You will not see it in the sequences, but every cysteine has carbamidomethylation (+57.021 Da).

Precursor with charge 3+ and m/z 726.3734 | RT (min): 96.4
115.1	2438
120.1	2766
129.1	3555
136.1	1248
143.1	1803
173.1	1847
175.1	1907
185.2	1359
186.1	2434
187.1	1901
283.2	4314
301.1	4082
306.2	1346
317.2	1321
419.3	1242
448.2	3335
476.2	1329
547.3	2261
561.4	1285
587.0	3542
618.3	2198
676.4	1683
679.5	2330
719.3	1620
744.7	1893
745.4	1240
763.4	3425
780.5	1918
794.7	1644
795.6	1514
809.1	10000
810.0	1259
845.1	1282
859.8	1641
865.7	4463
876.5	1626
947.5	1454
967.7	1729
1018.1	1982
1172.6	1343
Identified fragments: 175.1 (y1+ +R), 476.2 (y4+ +EAT), 547.3 (y5+ +A), 676.4 (y6+ +E), 763.4 (y7+ +S), 876.5 (y8+ +I), 947.5 (y9+ +A), 1172.6 (y11+ +PQ), 587.0 (y11++), 679.5 (y13++ +GK), 744.7 (y14++ +M), 780.5 (y15++ +A), 809.1 (y16++ +G), 865.7 (y17++ +L), 967.7 (y19++ +GF), 1018.1 (y20++ +T), 143.1 (b1+ +(carb)-V), 301.1 (b3+ +TG), 448.2 (b4+ +F), 561.4 (b5+ +L), 618.3 (b6+ +G), 283.2 (b3-H2O+), 115.1 (a1+), 120.1 (imm. F)
Top candidate: (carb)-VTGFLGAMGKPQAISEAEATR, 90%
PTMs: carbamylation on the N-terminus; Molecular formula: C93H153N27O31S; Theoretical neutral mass: 2176.0947 Da; Error: +1.7 ppm; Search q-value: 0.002; Residues the ladder does not order: G9-K10, P11-Q12, E18-T20

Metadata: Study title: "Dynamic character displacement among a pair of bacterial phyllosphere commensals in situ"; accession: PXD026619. Organisms in this study: Rhizobium sp. Leaf68 and Sphingomonas sp. Leaf257. Enzyme used for proteolysis: trypsin. Data were collected with HCD fragmentation on Orbitrap Fusion. MS2 resolution: low (0.5 m/z tolerance).